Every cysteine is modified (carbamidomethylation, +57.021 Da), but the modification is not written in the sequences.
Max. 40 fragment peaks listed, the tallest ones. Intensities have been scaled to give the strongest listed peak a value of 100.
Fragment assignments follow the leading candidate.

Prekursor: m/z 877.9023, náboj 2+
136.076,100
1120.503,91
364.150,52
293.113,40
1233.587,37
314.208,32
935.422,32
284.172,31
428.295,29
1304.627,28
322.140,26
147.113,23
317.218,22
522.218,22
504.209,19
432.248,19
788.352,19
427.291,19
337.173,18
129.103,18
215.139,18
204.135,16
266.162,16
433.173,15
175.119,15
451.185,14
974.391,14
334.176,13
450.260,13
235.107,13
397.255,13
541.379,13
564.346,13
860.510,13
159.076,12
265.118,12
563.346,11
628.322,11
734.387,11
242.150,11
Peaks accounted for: 147.113 = y1 +K, 284.172 = y2 +H, 397.255 = y3 +L, 628.322 = y5 +CA, 788.352 = y6 +C, 935.422 = y7 +F, 1120.503 = y9 +GQ, 1233.587 = y10 +L, 1304.627 = y11 +A, 159.076 = b2 +SA, 322.140 = b3 +Y, 451.185 = b4 +E, 522.218 = b5 +A, 129.103 = y1-18, 266.162 = y2-18, 433.173 = b4-18, 504.209 = b5-18, 235.107 = internal-AY, 242.150 = internal-ALG, 265.118 = internal-YE-28, 293.113 = internal-YE, 364.150 = internal-AYE, 136.076 = imm Y
Best hit: SAYEALGQFCCALHK - 0.99
Modified residues: only the fixed ones | Theoretical neutral mass: 1753.7916 Da | Source protein: Importin-4 (Ipo4, Q8VI75) | Protein positions: 717-731 | Neutral mass: 1753.790 Da | Residues the ladder does not order: S1-A2, G7-Q8, C11-A12

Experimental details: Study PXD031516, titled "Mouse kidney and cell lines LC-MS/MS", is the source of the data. Sample organism: Mus musculus. Experimental condition: genotype: wild type. The protease used was trypsin. Tandem mass spectra were obtained by HCD.